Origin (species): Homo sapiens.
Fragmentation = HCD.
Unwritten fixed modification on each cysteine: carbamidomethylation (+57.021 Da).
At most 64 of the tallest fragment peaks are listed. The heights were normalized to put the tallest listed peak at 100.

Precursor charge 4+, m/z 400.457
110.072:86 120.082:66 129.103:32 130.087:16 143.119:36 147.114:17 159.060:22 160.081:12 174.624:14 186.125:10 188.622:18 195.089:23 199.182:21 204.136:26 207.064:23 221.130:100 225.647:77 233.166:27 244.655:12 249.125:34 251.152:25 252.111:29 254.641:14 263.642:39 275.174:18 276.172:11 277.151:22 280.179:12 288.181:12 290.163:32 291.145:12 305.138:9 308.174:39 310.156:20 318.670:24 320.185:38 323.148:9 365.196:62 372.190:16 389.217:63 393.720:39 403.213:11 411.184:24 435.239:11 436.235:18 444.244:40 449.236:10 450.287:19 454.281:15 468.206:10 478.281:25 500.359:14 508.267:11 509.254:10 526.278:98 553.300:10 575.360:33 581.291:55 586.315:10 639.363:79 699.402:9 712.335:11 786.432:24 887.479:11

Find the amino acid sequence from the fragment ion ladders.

Taking the precursor at m/z 400.457 with its charge of 4+, we get a neutral mass of 1597.799 Da.

Stepping through the y ions from the C-terminus, beginning from water plus a proton (19.018):
y1 147.114: +128.096 = K
y2 204.136: +57.022 = G
y3 275.174: +71.038 = A
y4 389.217: +114.043 = N
y5 526.278: +137.061 = H
y6 639.363: +113.085 = L/I
y7 786.432: +147.069 = F
y8 887.479: +101.047 = T
Remainder from the last y ion to MH+: 711.33 = a gap (residues unknown)

b series | from N-terminus | start H+ (1.007):
b2 251.152: +250.145 = tentatively H + L/I, order unknown
b3 308.174: +57.022 = G
b5 581.291: +273.117 = tentatively C(+57.02) + L/I, or S + W, order unknown
b6 712.335: +131.044 = M

Partial sequence: [250.145]G[273.117]MTFLHNAGK. Each L may be isoleucine.

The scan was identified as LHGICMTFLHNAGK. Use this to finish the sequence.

LH accounts for the 250.145 gap (calc. 250.143).
IC(+57.02) accounts for the 273.117 gap (calc. 273.115).
Its calculated mass is 1597.786 Da, and the precursor gives 1597.799.

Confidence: very high
Labelled peaks:
110.072 → immonium H
120.082 → immonium F
129.103 → y1-H2O
130.087 → y1-NH3
147.114 → y1
186.125 → y2-H2O
195.089 → HG internal
204.136 → y2
221.130 → TF-CO internal
249.125 → TF internal
251.152 → b2
252.111 → HN internal
263.642 → y5++
275.174 → y3
280.179 → a3
290.163 → b3-H2O
308.174 → b3
320.185 → y6++
323.148 → HNA internal
365.196 → LHN internal
372.190 → y4-NH3
389.217 → y4
393.720 → y7++
435.239 → y8-H2O++
436.235 → LHNA internal
444.244 → y8++
468.206 → HGIC internal
509.254 → y5-NH3
526.278 → y5
553.300 → a5
581.291 → b5
639.363 → y6
712.335 → b6
786.432 → y7
887.479 → y8